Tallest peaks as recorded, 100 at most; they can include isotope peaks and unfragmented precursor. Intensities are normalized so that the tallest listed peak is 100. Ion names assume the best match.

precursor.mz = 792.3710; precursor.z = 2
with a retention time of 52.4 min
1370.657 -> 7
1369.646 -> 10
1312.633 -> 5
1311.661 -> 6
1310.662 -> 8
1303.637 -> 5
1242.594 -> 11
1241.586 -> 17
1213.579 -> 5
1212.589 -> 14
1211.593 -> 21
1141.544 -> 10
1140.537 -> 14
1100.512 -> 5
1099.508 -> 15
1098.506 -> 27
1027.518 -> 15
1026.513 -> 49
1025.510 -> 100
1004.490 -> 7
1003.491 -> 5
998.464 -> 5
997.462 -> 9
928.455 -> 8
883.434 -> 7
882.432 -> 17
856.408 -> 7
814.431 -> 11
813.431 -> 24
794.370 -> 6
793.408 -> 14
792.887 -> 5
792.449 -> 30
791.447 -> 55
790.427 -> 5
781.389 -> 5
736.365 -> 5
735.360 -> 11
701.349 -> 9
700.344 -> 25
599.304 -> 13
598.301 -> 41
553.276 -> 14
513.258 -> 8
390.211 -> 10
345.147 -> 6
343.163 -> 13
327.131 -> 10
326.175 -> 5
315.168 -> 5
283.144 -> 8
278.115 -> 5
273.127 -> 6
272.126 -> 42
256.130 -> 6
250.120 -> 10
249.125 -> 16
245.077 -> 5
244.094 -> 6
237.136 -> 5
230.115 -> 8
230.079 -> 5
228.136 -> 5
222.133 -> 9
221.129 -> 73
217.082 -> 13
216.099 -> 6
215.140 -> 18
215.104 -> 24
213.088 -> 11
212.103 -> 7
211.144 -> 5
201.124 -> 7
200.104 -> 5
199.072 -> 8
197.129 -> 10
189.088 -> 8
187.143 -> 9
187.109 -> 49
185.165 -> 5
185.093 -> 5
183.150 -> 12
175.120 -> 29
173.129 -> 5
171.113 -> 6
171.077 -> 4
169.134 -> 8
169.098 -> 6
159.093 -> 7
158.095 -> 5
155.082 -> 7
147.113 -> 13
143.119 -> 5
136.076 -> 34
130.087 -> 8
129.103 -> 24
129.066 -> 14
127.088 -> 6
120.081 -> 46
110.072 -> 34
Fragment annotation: F immonium 120.08, int. GA 129.07, Y immonium 136.08, y1-17 158.10, y1 175.12, int. DP-28 185.09, a2 187.11, int. TD-28 189.09, int. TD-18 199.07, int. GAT-18 212.10, int. DP 213.09, b2 215.10, int. TN 216.10, int. TD 217.08, int. VGA 228.14, int. GAT 230.12, b3 272.13, b3 iso1 273.13, a4 315.17, int. PDI 326.18, b4 343.16, y3 390.21, y8^2 513.26, y4 553.28, y5 700.34, y5 iso1 701.35, y6 813.43, y6 iso1 814.43, y7 928.46, y8 1025.51, y8 iso1 1026.51, y8 iso2 1027.52, y9 1140.54, y9 iso1 1141.54, y10 1241.59, y10 iso1 1242.59, y11 1312.63, y12 1369.65, y12 iso1 1370.66
Candidate: DVGATDPDIFYTNR, probability 99%
Modified residues: none
Calculated monoisotopic mass: 1582.7264 Da
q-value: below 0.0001
Likely interfering peptide: TFSENDDEEVITDFHPYYR, 3+, precursor 793.01. Ions: b2 249.13, y4 598.30, y5 735.36, y6 882.43, y7 997.46, y8 1098.51, y9 1211.59, y10 1310.66

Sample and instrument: Protease for the digest: trypsin. The fragments were produced by HCD.